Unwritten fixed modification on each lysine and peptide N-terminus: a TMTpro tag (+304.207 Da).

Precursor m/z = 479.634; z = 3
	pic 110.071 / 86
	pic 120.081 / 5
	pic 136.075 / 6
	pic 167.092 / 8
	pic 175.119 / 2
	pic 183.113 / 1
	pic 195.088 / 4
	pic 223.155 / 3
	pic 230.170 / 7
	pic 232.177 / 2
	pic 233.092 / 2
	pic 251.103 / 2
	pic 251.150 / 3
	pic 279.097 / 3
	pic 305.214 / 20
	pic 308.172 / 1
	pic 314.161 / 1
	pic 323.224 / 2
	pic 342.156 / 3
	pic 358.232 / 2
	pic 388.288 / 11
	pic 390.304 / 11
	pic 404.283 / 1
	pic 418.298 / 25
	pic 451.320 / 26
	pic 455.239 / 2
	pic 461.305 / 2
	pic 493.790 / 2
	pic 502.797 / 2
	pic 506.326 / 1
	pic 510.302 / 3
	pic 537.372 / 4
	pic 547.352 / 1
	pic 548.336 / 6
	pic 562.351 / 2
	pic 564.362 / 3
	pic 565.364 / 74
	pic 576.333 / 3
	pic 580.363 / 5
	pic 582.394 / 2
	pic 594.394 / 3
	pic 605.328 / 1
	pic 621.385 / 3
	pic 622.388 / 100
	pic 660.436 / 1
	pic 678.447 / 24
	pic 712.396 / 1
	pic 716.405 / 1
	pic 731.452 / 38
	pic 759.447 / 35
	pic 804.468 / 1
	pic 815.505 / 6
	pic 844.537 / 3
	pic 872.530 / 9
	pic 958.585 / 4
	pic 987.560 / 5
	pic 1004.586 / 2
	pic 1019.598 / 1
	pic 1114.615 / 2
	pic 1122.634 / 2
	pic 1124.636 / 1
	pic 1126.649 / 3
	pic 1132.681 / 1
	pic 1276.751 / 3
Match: LFGHLNK
Est. probability: 99%
Lower-ranked matches: nothing close
Mods: only the fixed ones; Molecular formula: C55[13C]14H111N13[15N]4O15; Theoretical neutral mass: 1435.8797 Da; From protein: Maestro heat-like repeat-containing protein family member 1 (Mroh1, E0CZ22); Stretches of unproven order: none
Peak labels: immonium H = 110.07; immonium F = 120.08; internal GH-CO = 167.09; internal GH = 195.09; internal HL-CO = 223.16; internal HL = 251.15; tag ion = 305.21; internal GHL = 308.17; internal FGH = 342.16; a1 = 390.30; b1 = 418.30; y1 = 451.32; internal FGHL = 455.24; b6²⁺ = 493.79; y6²⁺ = 510.30; a2 = 537.37; b2-H2O = 547.35; y2-NH3 = 548.34; b2 = 565.36; a3 = 594.39; b3 = 622.39; y3-H2O = 660.44; y3 = 678.45; a4 = 731.45; b4 = 759.45; y4 = 815.51; a5 = 844.54; b5 = 872.53; y6 = 1019.60

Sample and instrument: Source species: Mus musculus. Experimental condition: strain: C57BL/6J; genotype: wild type; mixed in run: ages 6, 15, 24 and 30 months. The digesting enzyme was trypsin. Instrument for these spectra: Orbitrap Fusion Lumos.